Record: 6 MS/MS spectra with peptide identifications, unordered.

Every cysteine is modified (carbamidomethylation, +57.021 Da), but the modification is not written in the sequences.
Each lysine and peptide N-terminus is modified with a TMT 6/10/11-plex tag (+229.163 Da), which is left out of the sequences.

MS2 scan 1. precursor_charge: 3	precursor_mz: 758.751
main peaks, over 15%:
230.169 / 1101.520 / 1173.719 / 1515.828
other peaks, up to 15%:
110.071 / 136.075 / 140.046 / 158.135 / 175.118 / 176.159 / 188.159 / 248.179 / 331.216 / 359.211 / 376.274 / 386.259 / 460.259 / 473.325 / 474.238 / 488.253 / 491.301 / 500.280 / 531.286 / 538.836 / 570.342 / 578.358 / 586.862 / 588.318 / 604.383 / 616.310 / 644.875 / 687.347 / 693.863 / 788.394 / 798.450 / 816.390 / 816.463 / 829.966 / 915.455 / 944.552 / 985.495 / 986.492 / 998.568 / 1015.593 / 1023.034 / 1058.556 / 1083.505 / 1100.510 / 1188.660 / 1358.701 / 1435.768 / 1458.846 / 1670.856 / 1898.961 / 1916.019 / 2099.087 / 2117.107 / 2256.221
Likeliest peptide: EEQAEVADPKDLDK, 99%
Intensity explained: 70%
Measured neutral mass: 2273.231 Da
Order not shown by the fragments: K10-D11
Ion assignments:
mz,ion
376.274,y1
491.301,y2
604.383,y3
538.836,y5²⁺
1173.719,y6
644.875,y7²⁺
1458.846,y9
829.966,y11²⁺
1916.019,y13
359.211,b1
488.253,b2
616.310,b3
687.347,b4
816.390,b5
915.455,b6
986.492,b7
1101.520,b8
1670.856,b11
1898.961,b13
578.358,y6-H2O²⁺
1083.505,b8-H2O
331.216,a1
460.259,a2
588.318,a3
788.394,a5
570.342,int(DPK)
798.450,int(PKDLD)
230.169,whole tag

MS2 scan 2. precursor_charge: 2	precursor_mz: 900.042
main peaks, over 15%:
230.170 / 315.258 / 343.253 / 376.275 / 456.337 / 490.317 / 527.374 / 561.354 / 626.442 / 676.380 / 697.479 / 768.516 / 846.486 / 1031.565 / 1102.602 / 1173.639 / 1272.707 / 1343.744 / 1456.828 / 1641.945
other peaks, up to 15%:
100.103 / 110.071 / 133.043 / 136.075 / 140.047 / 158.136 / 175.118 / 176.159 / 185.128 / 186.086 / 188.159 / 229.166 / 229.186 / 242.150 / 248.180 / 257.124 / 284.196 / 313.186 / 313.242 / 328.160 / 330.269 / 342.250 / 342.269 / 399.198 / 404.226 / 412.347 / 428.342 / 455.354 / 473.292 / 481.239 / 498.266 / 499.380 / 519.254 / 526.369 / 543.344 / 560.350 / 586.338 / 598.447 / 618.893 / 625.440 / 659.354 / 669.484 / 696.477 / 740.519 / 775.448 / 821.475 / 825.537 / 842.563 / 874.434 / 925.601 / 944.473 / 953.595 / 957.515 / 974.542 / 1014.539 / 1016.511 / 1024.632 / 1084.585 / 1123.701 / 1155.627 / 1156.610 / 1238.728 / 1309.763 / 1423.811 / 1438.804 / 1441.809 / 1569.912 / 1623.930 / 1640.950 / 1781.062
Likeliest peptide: IIAVAAGQAVDANK, 99%
Intensity explained: 88%
From protein: VWFA domain-containing protein (NEMVEDRAFT_v1g207953, A7S7E3)
Measured neutral mass: 1798.069 Da
Order not shown by the fragments: none
Ion assignments:
mz,ion
376.275,y1
490.317,y2
561.354,y3
676.380,y4
775.448,y5
846.486,y6
974.542,y7
1031.565,y8
1102.602,y9
1173.639,y10
1272.707,y11
1343.744,y12
1456.828,y13
343.253,b1
456.337,b2
527.374,b3
626.442,b4
697.479,b5
768.516,b6
825.537,b7
953.595,b8
1024.632,b9
1123.701,b10
1238.728,b11
1309.763,b12
1423.811,b13
473.292,y2-NH3
543.344,y3-H2O
659.354,y4-NH3
957.515,y7-NH3
1014.539,y8-NH3
1084.585,y9-H2O
1155.627,y10-H2O
1156.610,y10-NH3
315.258,a1
428.342,a2
499.380,a3
598.447,a4
669.484,a5
740.519,a6
925.601,a8
185.128,int(IA)
186.086,int(GQ)
242.150,int(AVA)
257.124,int(AGQ)
284.196,int(IAV)
313.186,int(AVAA)
328.160,int(AAGQ)
230.170,whole tag

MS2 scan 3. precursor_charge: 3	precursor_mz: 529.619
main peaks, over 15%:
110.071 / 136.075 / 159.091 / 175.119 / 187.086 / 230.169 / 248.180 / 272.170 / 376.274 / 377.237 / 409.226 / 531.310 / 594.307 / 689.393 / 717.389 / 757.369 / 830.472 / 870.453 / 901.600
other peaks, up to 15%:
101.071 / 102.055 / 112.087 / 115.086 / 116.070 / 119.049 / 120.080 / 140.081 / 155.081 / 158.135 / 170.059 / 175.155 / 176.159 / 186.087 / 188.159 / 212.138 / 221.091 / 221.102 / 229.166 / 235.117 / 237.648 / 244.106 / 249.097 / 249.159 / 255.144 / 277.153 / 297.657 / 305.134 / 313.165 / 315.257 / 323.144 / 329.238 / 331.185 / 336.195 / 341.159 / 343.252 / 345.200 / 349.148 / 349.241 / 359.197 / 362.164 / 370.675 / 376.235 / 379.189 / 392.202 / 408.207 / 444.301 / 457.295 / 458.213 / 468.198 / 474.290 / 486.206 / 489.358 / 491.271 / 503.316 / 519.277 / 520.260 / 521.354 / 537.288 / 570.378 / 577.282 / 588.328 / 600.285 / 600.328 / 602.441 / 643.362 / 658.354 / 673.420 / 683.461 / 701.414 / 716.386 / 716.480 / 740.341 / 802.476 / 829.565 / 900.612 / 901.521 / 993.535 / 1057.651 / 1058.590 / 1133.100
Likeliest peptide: FPGWLYGQHPR, 99%
Intensity explained: 77%
From protein: Uncharacterized protein (NEMVEDRAFT_v1g213259, A7SJL2)
Measured neutral mass: 1585.835 Da
Order not shown by the fragments: none
Ion assignments:
mz,ion
175.119,y1
272.170,y2
409.226,y3
537.288,y4
594.307,y5
297.657,y5²⁺
757.369,y6
379.189,y6²⁺
870.453,y7
377.237,b1
474.290,b2
531.310,b3
717.389,b4
830.472,b5
993.535,b6
255.144,y2-NH3
392.202,y3-NH3
519.277,y4-H2O
520.260,y4-NH3
577.282,y5-NH3
740.341,y6-NH3
370.675,y6-NH3²⁺
349.241,a1
503.316,a3
689.393,a4
802.476,a5
155.081,int(PG)
186.087,int(GQ)
221.091,int(YG)
235.117,int(HP)
244.106,int(GW)
249.159,int(LY-CO)
277.153,int(LY)
323.144,int(GQH)
341.159,int(PGW)
349.148,int(YGQ)
486.206,int(YGQH)
101.071,immonium Q
110.071,immonium H
112.087,immonium R-NH3
120.080,immonium F
136.075,immonium Y
159.091,immonium W
230.169,whole tag

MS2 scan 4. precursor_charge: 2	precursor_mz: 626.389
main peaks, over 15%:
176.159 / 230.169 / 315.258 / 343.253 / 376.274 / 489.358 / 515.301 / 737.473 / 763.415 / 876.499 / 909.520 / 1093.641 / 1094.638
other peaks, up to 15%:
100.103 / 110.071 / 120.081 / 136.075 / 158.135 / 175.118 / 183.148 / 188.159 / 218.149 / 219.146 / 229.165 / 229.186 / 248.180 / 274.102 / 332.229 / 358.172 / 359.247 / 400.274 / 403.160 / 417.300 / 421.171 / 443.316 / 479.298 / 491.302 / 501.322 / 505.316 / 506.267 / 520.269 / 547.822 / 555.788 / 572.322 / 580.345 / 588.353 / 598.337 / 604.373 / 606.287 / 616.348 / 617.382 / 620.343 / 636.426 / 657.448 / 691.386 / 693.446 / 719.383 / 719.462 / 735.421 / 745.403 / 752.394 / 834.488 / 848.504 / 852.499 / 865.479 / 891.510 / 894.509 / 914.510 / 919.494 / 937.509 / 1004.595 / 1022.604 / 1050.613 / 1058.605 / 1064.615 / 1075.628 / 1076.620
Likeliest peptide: LGDTFIK, 99%
Intensity explained: 61%
From protein: Uncharacterized protein (NEMVEDRAFT_v1g246312, A7SN52)
Measured neutral mass: 1250.763 Da
Order not shown by the fragments: none
Ion assignments:
mz,ion
376.274,y1
489.358,y2
636.426,y3
737.473,y4
852.499,y5
909.520,y6
343.253,b1
400.274,b2
515.301,b3
616.348,b4
763.415,b5
876.499,b6
359.247,y1-NH3
719.462,y4-H2O
834.488,y5-H2O
891.510,y6-H2O
598.337,b4-H2O
745.403,b5-H2O
315.258,a1
588.353,a4
735.421,a5
848.504,a6
617.382,p-H2O²⁺
274.102,int(GDT)
421.171,int(GDTF)
120.081,immonium F
230.169,whole tag

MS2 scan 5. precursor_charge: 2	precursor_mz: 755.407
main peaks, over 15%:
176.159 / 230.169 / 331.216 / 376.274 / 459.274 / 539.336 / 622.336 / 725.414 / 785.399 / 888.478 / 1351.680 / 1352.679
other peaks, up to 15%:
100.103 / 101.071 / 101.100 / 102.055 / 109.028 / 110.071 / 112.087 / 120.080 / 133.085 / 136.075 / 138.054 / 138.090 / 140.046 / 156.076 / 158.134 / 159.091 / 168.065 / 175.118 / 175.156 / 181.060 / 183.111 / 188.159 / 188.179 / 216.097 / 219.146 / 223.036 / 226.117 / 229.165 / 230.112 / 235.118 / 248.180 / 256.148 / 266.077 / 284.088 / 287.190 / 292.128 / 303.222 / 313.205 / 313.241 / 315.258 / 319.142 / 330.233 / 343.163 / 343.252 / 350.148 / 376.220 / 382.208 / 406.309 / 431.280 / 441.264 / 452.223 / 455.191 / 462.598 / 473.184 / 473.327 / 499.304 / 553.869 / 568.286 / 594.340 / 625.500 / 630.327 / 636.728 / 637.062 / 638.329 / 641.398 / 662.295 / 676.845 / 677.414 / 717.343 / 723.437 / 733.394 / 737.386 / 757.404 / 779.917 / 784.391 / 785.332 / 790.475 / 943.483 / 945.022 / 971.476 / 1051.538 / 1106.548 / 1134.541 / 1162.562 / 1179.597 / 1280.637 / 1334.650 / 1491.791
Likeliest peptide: TQYYWYK, 99%
Intensity explained: 55%
Measured neutral mass: 1508.799 Da
Order not shown by the fragments: none
Ion assignments:
mz,ion
376.274,y1
539.336,y2
725.414,y3
888.478,y4
1051.538,y5
1179.597,y6
331.216,b1
459.274,b2
622.336,b3
785.399,b4
971.476,b5
1134.541,b6
1162.562,y6-NH3
441.264,b2-H2O
303.222,a1
431.280,a2
594.340,a3
757.404,a4
943.483,a5
1106.548,a6
455.191,int(QYY)
101.071,immonium Q
136.075,immonium Y
159.091,immonium W
230.169,whole tag

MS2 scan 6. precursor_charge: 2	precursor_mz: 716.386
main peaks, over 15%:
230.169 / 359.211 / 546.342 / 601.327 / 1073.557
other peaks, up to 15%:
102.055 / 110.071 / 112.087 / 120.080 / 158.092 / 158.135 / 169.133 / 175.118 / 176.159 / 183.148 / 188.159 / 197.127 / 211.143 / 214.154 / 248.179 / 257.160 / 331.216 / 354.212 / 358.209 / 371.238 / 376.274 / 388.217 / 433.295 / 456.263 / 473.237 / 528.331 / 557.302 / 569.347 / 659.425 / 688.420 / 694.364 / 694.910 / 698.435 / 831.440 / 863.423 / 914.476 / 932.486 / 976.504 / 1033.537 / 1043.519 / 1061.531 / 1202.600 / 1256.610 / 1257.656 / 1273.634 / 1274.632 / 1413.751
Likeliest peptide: EPLFDTEPVR, 99%
Intensity explained: 54%
From protein: Dimethylglycine dehydrogenase, mitochondrial (NEMVEDRAFT_v1g243380, A7S7H8)
Measured neutral mass: 1430.757 Da
Order not shown by the fragments: F4-D5, P8-V9
Ion assignments:
mz,ion
175.118,y1
371.238,y3
601.327,y5
863.423,y7
976.504,y8
1073.557,y9
359.211,b1
456.263,b2
569.347,b3
831.440,b5
932.486,b6
1061.531,b7
1257.656,b9
158.092,y1-NH3
257.160,y2-NH3
354.212,y3-NH3
914.476,b6-H2O
1043.519,b7-H2O
331.216,a1
1033.537,a7
169.133,int(PV-CO)
183.148,int(PL-CO)
197.127,int(PV)
211.143,int(PL)
358.209,int(PLF)
473.237,int(PLFD)
102.055,immonium E
112.087,immonium R-NH3
120.080,immonium F
230.169,whole tag

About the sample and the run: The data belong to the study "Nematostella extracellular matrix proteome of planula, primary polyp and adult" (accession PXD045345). Sampled organism(s): Nematostella vectensis. The protein sample was treated with trypsin for digestion. Instrument used: Q Exactive.